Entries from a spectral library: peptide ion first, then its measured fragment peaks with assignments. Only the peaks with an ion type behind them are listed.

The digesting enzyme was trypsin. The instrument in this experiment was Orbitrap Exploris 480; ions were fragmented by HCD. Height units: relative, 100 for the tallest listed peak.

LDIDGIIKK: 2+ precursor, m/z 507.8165
129.103 / 30 [y1-H2O]
130.087 / 7 [y1-NH3]
143.118 / 2 [GI-CO internal]
147.114 / 18 [y1]
171.114 / 5 [GI internal]
201.124 / 51 [a2]
229.119 / 66 [b2]
242.187 / 12 [IK internal]
257.198 / 4 [y2-H2O]
275.210 / 24 [y2]
284.198 / 4 [GII internal]
286.141 / 17 [IDG internal]
342.201 / 3 [b3]
384.755 / 6 [y7-H2O(2+)]
388.292 / 20 [y3]
393.759 / 33 [y7(2+)]
399.228 / 15 [IDGI internal]
401.169 / 8 [DIDG internal]
442.272 / 3 [y8-H2O(2+)]
451.273 / 17 [y8(2+)]
457.235 / 4 [b4]
486.260 / 5 [a5]
498.809 / 5 [p-H2O(2+)]
501.380 / 5 [y4]
514.255 / 14 [b5]
558.400 / 56 [y5]
599.339 / 4 [a6]
627.339 / 7 [b6]
655.415 / 6 [y6-H2O]
673.427 / 86 [y6]
786.512 / 94 [y7]
883.527 / 6 [y8-H2O]
884.505 / 5 [y8-NH3]
901.540 / 100 [y8]
Reliability: 0.99

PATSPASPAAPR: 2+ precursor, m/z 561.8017
141.103 / 26 [a2]
169.098 / 35 [b2]
175.119 / 1 [y1]
252.135 / 4 [b3-H2O]
255.146 / 2 [y2-NH3]
256.131 / 3 [SPA internal]
270.146 / 17 [b3]
272.172 / 4 [y2]
329.184 / 3 [a4]
339.168 / 16 [b4-H2O]
343.211 / 2 [y3]
357.179 / 10 [b4]
383.716 / 14 [y8(2+)]
414.247 / 1 [y4]
418.228 / 2 [y9-H2O(2+)]
427.232 / 4 [y9(2+)]
468.750 / 2 [y10-H2O(2+)]
494.275 / 1 [y5-NH3]
495.262 / 2 [PASPAA internal]
504.272 / 2 [y11-H2O(2+)]
511.301 / 22 [y5]
552.798 / 19 [p-H2O(2+)]
594.296 / 2 [b7-H2O]
598.335 / 10 [y6]
669.372 / 10 [y7]
749.400 / 2 [y8-NH3]
766.425 / 100 [y8]
835.441 / 2 [y9-H2O]
853.456 / 35 [y9]
936.498 / 2 [y10-H2O]
954.506 / 48 [y10]
1025.542 / 21 [y11]
Reliability: 0.99